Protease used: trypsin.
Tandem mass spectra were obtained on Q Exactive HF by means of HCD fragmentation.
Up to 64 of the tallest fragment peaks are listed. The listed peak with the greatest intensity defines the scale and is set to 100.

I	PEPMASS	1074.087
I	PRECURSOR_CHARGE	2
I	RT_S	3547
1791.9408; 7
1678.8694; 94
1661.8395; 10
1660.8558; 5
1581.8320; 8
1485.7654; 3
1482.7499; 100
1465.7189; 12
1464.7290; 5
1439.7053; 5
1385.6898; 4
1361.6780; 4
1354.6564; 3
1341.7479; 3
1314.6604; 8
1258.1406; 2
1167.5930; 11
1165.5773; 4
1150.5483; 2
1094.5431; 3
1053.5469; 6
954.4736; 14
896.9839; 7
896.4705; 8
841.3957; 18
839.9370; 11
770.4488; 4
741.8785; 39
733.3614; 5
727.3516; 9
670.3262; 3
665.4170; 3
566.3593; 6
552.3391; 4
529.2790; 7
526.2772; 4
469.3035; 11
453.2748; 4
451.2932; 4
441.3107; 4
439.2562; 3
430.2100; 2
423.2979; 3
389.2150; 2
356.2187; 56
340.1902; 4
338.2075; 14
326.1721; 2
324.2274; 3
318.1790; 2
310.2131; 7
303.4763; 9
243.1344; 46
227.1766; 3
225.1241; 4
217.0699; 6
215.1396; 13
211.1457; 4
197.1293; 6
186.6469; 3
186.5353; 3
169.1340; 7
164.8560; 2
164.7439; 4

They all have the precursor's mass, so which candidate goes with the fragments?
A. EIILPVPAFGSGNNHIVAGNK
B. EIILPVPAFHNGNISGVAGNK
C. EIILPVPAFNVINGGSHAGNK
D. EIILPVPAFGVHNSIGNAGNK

Pick C, EIILPVPAFNVINGGSHAGNK. Matching the b and y ions to the spectrum gives 17 for A, 17 for B, 23 for C and 17 for D.

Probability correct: 99%
Peak annotations: 1482.7499 -> y15, 1678.8694 -> y17, 356.2187 -> b3, 243.1344 -> b2, 741.8785 -> y15²⁺, 841.3957 -> y9, 954.4736 -> y10, 338.2075 -> b3-H2O, 215.1396 -> a2, 1465.7189 -> y15-NH3, 839.9370 -> y17²⁺, 469.3035 -> b4, 1167.5930 -> y12, 1661.8395 -> y17-NH3, 727.3516 -> y8, 1314.6604 -> y13, 1581.8320 -> y16, 896.4705 -> y18²⁺, 529.2790 -> int. PAFNV, 169.1340 -> int. PV-CO, 310.2131 -> int. LPV, 1791.9408 -> y18, 197.1293 -> int. PV, 566.3593 -> b5, 1053.5469 -> y11, 1660.8558 -> y17-H2O, 1464.7290 -> y15-H2O, 733.3614 -> y15-NH3²⁺, 441.3107 -> a4, 526.2772 -> y5, 211.1457 -> int. LP, 1385.6898 -> y14, 225.1241 -> b2-H2O, 451.2932 -> b4-H2O, 423.2979 -> int. ILPV, 227.1766 -> int. II, 665.4170 -> b6, 670.3262 -> y7, 324.2274 -> int. ILP, 430.2100 -> int. PAFN, 318.1790 -> y3, 1150.5483 -> y12-NH3, 389.2150 -> y4